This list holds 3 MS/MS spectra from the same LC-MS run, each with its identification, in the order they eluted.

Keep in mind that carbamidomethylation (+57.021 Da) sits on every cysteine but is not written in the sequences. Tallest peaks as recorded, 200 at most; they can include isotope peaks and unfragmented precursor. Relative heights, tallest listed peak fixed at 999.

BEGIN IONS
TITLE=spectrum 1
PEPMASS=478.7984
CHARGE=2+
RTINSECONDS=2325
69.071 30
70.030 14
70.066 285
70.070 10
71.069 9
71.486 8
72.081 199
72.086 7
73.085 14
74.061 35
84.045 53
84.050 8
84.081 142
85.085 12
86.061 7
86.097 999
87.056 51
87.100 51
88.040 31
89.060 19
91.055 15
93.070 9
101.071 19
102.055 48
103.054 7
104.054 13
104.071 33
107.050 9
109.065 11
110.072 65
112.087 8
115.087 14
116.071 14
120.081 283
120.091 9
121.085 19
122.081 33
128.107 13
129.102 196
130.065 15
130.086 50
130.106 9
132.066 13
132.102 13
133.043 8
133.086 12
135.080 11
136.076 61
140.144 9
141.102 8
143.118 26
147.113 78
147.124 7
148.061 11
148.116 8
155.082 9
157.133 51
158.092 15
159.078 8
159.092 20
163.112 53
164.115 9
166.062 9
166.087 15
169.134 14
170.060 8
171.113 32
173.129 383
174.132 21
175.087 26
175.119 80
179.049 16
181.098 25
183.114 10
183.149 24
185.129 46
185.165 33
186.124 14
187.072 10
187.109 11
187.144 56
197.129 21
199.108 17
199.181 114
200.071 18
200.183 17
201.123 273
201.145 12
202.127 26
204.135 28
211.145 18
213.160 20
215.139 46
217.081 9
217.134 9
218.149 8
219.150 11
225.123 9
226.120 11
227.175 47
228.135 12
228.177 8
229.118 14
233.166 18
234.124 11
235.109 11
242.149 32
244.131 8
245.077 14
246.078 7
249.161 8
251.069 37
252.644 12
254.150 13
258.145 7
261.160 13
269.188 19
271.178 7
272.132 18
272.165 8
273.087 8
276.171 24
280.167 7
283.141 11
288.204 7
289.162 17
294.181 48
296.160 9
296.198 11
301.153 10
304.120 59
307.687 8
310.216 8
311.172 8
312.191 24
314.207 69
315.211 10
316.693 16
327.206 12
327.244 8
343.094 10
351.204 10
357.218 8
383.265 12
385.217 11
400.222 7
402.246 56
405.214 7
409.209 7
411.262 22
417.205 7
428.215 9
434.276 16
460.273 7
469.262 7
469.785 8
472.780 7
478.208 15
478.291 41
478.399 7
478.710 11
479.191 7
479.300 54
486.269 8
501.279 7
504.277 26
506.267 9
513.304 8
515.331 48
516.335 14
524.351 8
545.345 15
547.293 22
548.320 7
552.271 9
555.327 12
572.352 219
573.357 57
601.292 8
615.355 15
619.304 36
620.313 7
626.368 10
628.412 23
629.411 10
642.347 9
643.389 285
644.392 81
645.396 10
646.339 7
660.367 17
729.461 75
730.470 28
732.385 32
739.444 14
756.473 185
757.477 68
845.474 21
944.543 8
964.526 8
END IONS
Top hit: SLLAGLLNR
Confidence: confident, 99%
Could also be: -
Calculated mass: 955.5815 Da
Matched intensity: 48%
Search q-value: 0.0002
Source protein: G protein-coupled receptor kinase (pdam_00008088, A0A3M6UDE7)
Position in protein: 437-445
Measured neutral mass: 955.582 Da
Peak labels:
86.097: L/I immonium
87.056: N immonium
87.100: L/I immonium isotope
112.087: R-NH3 immonium
143.118: int(GL-CO)
157.133: int(LA-CO)
158.092: y1-NH3
171.113: int(GL)
173.129: a2
174.132: a2 isotope
175.119: y1
183.114: b2-H2O
185.129: int(LA)
199.181: int(LL-CO)
200.183: int(LL-CO) isotope
201.123: b2
202.127: b2 isotope
227.175: int(LL)
228.135: int(LN)
228.177: int(LL) isotope
242.149: int(LAG)
272.132: y2-NH3
289.162: y2
296.198: b3-H2O
314.207: b3
315.211: b3 isotope
385.217: y3-NH3
402.246: y3
515.331: y4
516.335: y4 isotope
555.327: y5-NH3
572.352: y5
573.357: y5 isotope
626.368: y6-NH3
643.389: y6
644.392: y6 isotope
645.396: y6 2nd isotope
739.444: y7-NH3
756.473: y7
757.477: y7 isotope
Further peaks fit a co-eluting peptide: FKVDGIPTLVILDGKDGK [z=4] - y1 147.113, y2 204.135, b2 276.171, y5 504.277, y6 619.304, y7 732.385, y8 845.474, y9 944.543

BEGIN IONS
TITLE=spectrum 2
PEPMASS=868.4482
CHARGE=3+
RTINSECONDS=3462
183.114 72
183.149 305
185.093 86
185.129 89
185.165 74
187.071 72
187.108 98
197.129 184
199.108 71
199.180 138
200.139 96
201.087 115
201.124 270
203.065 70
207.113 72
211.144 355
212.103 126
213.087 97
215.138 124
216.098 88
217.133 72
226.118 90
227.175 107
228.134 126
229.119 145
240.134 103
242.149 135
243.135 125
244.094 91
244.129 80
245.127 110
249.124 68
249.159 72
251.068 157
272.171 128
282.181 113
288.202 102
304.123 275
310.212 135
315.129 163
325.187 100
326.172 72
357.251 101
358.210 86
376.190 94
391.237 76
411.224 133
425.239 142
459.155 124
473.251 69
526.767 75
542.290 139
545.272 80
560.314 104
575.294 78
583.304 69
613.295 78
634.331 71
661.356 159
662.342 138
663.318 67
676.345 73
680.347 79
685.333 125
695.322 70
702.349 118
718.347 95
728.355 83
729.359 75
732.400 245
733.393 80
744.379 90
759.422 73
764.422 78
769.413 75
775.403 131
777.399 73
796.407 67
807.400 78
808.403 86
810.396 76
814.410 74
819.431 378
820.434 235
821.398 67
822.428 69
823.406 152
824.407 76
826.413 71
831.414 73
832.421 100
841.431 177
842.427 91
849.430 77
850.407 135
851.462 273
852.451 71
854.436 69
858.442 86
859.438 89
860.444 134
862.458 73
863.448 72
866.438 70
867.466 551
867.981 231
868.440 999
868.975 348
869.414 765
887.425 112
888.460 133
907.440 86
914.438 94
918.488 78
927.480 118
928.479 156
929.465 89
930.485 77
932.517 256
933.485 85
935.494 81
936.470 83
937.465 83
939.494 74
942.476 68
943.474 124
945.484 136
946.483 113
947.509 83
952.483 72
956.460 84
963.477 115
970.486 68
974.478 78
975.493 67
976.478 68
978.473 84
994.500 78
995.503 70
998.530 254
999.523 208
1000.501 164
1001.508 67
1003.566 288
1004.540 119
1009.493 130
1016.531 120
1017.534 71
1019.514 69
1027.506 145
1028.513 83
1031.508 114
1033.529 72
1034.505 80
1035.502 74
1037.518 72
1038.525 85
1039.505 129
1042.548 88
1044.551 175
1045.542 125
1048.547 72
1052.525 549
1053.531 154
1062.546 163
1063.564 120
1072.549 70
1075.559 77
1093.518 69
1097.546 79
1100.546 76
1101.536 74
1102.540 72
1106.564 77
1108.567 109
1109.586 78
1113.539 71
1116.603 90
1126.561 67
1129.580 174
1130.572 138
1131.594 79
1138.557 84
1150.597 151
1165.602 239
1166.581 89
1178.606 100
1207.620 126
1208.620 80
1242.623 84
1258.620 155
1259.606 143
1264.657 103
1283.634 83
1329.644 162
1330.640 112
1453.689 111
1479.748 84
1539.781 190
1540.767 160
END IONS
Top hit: VTDSEPVIPLVDMGFAISATAINSR
Confidence: fairly confident, 90%
Could also be: -
Calculated mass: 2602.3313 Da
Matched intensity: 11%
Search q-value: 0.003
Measured neutral mass: 2602.323 Da
Peak labels:
183.114: b2-H2O
201.124: b2
245.127: y2-NH3
376.190: y3
560.314: y5
661.356: y6
718.347: y14-H2O^2+
728.355: b7
729.359: b7 isotope
732.400: y7
819.431: y8
820.434: y8 isotope
841.431: b8
862.458: precursor-H2O^3+
932.517: y9
1003.566: y10
1453.689: y14

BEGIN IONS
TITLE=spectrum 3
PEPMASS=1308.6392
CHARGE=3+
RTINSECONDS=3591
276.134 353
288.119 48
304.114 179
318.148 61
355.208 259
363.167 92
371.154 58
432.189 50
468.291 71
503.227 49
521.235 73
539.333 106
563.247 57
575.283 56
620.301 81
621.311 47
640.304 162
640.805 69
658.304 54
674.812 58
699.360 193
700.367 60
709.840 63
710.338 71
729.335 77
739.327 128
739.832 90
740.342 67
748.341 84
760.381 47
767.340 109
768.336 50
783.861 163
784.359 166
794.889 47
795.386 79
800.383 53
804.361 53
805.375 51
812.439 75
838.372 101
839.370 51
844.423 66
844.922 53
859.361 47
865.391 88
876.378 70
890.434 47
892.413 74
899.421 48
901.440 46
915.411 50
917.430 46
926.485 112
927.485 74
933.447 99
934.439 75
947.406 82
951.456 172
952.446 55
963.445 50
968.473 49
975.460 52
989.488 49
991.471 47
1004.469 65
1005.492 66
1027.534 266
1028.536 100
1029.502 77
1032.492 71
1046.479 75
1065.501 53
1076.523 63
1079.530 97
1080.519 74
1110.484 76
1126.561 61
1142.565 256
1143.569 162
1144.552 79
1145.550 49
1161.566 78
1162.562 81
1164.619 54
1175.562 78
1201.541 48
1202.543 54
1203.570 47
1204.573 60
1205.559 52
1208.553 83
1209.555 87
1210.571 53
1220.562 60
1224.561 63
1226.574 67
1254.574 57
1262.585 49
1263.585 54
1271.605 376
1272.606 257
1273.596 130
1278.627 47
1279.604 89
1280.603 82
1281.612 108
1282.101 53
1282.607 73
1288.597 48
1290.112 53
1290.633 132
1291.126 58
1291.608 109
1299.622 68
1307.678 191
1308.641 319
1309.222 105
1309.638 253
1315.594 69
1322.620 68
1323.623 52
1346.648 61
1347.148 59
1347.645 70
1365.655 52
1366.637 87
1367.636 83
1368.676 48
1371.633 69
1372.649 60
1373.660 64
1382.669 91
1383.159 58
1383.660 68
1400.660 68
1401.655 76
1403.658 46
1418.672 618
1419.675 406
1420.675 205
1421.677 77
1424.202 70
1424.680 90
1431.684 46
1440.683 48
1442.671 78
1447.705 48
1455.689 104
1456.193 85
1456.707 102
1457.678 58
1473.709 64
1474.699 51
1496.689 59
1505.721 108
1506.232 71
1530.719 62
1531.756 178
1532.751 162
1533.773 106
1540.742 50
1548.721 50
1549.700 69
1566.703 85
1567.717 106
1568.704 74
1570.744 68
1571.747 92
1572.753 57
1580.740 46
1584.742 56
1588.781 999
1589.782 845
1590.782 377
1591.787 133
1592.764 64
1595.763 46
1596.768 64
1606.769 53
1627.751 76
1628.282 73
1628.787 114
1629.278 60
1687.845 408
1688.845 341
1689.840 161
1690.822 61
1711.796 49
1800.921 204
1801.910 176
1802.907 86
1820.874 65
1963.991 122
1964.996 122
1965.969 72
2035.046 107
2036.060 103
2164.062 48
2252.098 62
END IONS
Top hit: FQSSAVM[+15.9949]ALQEASEAYLVGLFEDTNLCAIHAKHTR
Confidence: fairly confident, 90%
Could also be: -
Calculated mass: 3922.8982 Da
Matched intensity: 14%
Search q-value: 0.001
Source protein: H15 domain-containing protein (PMEA_00006914, A0AAU9WG57)
Position in protein: 338-372
Measured neutral mass: 3922.896 Da
Peak labels:
276.134: b2
363.167: b3
432.189: b4-H2O
503.227: b5-H2O
521.235: b5
620.301: b6
760.381: y13-NH3^2+
767.340: b7
838.372: b8
839.370: b8 isotope
933.447: b9-H2O
951.456: b9
1076.523: y9-NH3
1079.530: b10
1208.553: b11
1209.555: b11 isotope
1262.585: b12-NH3
1263.585: b12-NH3 isotope
1279.604: b12
1280.603: b12 isotope
1281.612: b12 2nd isotope
1282.607: b12 3rd isotope
1308.641: precursor^3+
1366.637: b13
1367.636: b13 isotope
1548.721: b15-H2O
1549.700: b15-NH3
1566.703: b15
1567.717: b15 isotope
1570.744: y28-NH3^2+
1965.969: y17-NH3

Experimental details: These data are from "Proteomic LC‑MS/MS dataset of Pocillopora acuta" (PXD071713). Material from Pocillopora acuta was analysed. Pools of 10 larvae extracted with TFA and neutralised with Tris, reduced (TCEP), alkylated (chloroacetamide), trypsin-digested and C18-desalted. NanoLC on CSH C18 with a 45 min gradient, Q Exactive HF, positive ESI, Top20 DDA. Recorded for this sample: material: whole larvae (pool of 10); time: stage 4 settler. enzyme=trypsin. Peptides were fragmented with HCD and the spectra were recorded on Q Exactive HF.